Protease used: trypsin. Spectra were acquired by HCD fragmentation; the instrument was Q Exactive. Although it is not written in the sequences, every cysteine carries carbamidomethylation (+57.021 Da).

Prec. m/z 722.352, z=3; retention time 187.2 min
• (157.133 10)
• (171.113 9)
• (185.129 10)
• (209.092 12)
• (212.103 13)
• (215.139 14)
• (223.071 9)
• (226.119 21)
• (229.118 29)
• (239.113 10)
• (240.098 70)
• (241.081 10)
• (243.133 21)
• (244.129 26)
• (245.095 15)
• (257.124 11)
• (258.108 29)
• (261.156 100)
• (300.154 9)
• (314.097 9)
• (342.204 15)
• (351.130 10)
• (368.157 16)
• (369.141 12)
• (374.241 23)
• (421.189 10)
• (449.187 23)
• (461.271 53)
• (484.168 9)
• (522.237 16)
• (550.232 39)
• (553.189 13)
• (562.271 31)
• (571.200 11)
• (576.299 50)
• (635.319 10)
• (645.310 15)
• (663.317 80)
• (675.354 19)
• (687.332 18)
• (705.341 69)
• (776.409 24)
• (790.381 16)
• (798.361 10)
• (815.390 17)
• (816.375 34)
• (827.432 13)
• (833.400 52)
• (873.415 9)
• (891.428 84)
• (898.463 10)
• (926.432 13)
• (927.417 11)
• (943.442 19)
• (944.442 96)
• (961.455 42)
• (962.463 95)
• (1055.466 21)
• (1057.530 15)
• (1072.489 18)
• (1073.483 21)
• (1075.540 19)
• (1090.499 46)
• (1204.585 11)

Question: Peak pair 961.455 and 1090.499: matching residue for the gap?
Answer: The gap equals 129.044 and corresponds to glutamate (E), which has a residue mass of 129.043.

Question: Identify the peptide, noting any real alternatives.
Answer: {"TPM(+15.99)GFILDALEQQEDSINK": 0.99}

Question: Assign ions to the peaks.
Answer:
m/z 261.156: y2
m/z 374.241: y3
m/z 461.271: y4
m/z 576.299: y5
m/z 705.341: y6
m/z 833.400: y7
m/z 961.455: y8
m/z 1090.499: y9
m/z 550.232: b5
m/z 663.317: b6
m/z 891.428: b8
m/z 962.463: b9
m/z 1075.540: b10
m/z 1204.585: b11
m/z 244.129: y2-NH3
m/z 687.332: y6-H2O
m/z 815.390: y7-H2O
m/z 816.375: y7-NH3
m/z 943.442: y8-H2O
m/z 1072.489: y9-H2O
m/z 1073.483: y9-NH3
m/z 645.310: b6-H2O
m/z 827.432: b8-CH4SO
m/z 873.415: b8-H2O
m/z 898.463: b9-CH4SO
m/z 1057.530: b10-H2O
m/z 171.113: a2
m/z 522.237: a5
m/z 635.319: a6
m/z 157.133: internal AL-CO
m/z 185.129: internal AL
m/z 215.139: internal LE-CO
m/z 229.118: internal LD
m/z 240.098: internal EQ-H2O
m/z 243.133: internal LE
m/z 245.095: internal PM(+15.99)
m/z 257.124: internal QQ
m/z 258.108: internal EQ
m/z 300.154: internal LDA
m/z 342.204: internal ILD
m/z 449.187: internal PM(+15.99)GF
m/z 562.271: internal PM(+15.99)GFI
m/z 675.354: internal PM(+15.99)GFIL

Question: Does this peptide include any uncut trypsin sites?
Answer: Count: 0.